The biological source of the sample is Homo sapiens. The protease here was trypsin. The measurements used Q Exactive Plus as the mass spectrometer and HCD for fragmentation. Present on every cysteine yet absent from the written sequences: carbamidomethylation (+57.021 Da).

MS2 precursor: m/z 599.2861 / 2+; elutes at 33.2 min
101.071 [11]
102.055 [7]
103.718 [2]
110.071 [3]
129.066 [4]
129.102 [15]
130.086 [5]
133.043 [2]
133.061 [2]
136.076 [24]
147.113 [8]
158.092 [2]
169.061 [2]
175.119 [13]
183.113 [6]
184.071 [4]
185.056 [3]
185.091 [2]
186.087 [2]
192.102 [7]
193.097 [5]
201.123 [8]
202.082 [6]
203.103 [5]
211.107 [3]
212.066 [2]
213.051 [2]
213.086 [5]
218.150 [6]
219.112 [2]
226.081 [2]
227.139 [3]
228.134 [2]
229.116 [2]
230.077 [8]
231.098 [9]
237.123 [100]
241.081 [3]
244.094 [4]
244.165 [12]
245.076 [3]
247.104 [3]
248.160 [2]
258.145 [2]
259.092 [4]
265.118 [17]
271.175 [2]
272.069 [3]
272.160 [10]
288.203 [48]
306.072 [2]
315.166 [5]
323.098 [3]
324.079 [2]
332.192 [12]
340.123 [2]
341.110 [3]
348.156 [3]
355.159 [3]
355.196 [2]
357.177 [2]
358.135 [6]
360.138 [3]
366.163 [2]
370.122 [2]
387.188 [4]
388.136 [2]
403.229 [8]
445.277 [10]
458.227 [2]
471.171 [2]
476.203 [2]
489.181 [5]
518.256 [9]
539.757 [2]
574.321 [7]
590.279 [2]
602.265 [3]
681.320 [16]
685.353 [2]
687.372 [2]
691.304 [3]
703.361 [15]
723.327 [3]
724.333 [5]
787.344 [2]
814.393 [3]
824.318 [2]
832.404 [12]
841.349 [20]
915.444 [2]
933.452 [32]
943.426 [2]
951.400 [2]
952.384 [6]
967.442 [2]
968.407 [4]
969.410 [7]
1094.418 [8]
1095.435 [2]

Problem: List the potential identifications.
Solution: TYTEEELNAK - confident, 99%

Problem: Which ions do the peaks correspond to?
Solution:
| m/z | ion |
|---|---|
| 237.123 | a2 |
| 933.452 | y8 |
| 136.076 | imm(Y) |
| 265.118 | b2 |
| 703.361 | y6 |
| 129.102 | y1-18 |
| 332.192 | y3 |
| 832.404 | y7 |
| 445.277 | y4 |
| 231.098 | internal TE |
| 201.123 | y2-17 |
| 147.113 | y1 |
| 574.321 | y5 |
| 102.055 | imm(E) |
| 218.150 | y2 |
| 203.103 | internal TE-28 |
| 213.086 | internal TE-18 |
| 130.086 | y1-17 |
| 489.181 | internal TEEE |
| 315.166 | y3-17 |
| 259.092 | internal EE |
| 814.393 | y7-18 |
| 247.104 | b2-18 |
| 360.138 | internal TEE |
| 241.081 | internal EE-18 |
| 348.156 | b3-18 |
| 228.134 | internal LN |
| 685.353 | y6-18 |
| 915.444 | y8-18 |
| 158.092 | internal NA-28 |
| 590.279 | precursor-18^2 |
| 186.087 | internal NA |
| 366.163 | b3 |
| 370.122 | internal EEE-18 |
| 539.757 | y9-18^2 |
| 458.227 | y8-18^2 |
| 388.136 | internal EEE |
| 357.177 | internal ELN |
Probably co-isolated: NDQCYDDIR [z=2] - y1 175.119, b2 230.077, y2 288.203, b3 358.135, y3 403.229, y4 518.256, y5 681.320, y6 841.349, y7 969.410